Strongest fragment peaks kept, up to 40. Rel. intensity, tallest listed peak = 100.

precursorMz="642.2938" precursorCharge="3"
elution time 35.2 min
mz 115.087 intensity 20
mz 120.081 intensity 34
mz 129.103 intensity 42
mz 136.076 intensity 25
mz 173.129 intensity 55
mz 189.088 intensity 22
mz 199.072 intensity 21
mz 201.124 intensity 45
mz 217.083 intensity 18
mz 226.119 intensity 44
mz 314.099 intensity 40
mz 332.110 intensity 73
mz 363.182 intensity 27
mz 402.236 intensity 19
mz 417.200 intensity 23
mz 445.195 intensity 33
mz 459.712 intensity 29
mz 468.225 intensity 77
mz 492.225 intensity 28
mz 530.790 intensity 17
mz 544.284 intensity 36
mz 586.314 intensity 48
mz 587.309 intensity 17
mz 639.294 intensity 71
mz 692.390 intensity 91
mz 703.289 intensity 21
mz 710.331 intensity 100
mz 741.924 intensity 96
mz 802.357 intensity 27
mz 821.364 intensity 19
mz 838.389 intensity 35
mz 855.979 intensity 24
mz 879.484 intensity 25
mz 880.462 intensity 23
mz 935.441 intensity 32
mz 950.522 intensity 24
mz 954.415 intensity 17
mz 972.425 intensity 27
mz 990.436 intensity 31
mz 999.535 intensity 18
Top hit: LYC(+57.02)HEVTSPQAFEGMR (99%)
Modifications: carbamidomethylation on C3 | Cleavages seen: 8 of 15 | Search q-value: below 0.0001 | Residues whose order the peaks leave open: L1-E5, T7-S8, G14-R16
Peak assignments: y6 = 710.331 | y8^2 = 468.225 | y5 = 639.294 | y7 = 838.389 | imm(F) = 120.081 | y8 = 935.441 | b8 = 990.436 | y8-NH3^2 = 459.712 | y4 = 492.225 | y3 = 363.182 | b6 = 802.357 | b8-H2O = 972.425 | imm(Y) = 136.076 | EVTS internal = 417.200 | b5 = 703.289 | y7-NH3 = 821.364

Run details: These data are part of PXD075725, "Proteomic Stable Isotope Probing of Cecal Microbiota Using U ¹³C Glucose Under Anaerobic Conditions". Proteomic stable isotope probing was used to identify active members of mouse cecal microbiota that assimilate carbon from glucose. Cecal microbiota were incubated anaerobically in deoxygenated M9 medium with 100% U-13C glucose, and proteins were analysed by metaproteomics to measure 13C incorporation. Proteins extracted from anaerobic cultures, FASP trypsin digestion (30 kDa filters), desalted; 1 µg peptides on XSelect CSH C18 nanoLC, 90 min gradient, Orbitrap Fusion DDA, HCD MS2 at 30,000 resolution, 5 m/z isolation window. Sample conditions: organism: mouse cecal microbiota; treatment: 100% U-13C glucose labelling; medium: deoxygenated M9 medium with 0.3 g/L sodium thioglycolate; setting: anaerobic incubation. Digestion enzyme: trypsin. The fragmentation method was HCD, and the measurements were made on Orbitrap Fusion Lumos.